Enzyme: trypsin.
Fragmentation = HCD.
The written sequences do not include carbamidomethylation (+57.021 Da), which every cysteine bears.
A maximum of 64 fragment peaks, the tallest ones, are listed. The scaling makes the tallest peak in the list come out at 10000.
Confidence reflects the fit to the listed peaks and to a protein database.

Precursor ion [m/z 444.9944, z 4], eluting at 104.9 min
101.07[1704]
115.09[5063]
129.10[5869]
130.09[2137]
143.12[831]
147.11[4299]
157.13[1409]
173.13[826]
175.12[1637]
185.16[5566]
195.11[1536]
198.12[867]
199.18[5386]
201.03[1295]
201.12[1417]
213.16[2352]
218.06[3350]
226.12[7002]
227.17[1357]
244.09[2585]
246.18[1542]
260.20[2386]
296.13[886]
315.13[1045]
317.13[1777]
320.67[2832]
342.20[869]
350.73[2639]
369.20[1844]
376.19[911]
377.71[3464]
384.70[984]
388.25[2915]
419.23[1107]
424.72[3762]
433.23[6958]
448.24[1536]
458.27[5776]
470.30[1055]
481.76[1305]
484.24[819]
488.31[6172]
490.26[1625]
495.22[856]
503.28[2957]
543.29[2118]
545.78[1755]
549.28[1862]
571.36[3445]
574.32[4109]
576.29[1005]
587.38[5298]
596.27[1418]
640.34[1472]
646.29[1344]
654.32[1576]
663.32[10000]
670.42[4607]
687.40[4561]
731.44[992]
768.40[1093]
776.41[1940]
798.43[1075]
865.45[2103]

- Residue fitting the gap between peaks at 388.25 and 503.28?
  The spacing comes out at 115.03. That corresponds to asparagine (N) with deamidation, residue mass 115.03.

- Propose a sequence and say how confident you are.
  1. RKEEPPQPQLAN[Deamidated]GALK, 0.99

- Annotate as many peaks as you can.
  101.07 = immonium Q; 129.10 = y1-18; 130.09 = y1-17; 147.11 = y1; 244.09 = int(AN[Deamidated]G); 260.20 = y2; 315.13 = int(AN[Deamidated]GA); 320.67 = b5(2+); 369.20 = b6(2+); 388.25 = y4; 424.72 = b7-17(2+); 433.23 = b7(2+); 481.76 = b8(2+); 484.24 = int(KEEP); 503.28 = y5; 543.29 = b4; 545.78 = b9(2+); 574.32 = y6; 640.34 = b5; 687.40 = y7; 798.43 = y8-17; 865.45 = b7

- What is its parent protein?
  GEL complex subunit OPTI (RAB5IF, Q9BUV8), residues 6 to 21.

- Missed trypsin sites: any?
  Total missed: 2 (after R1 and K2).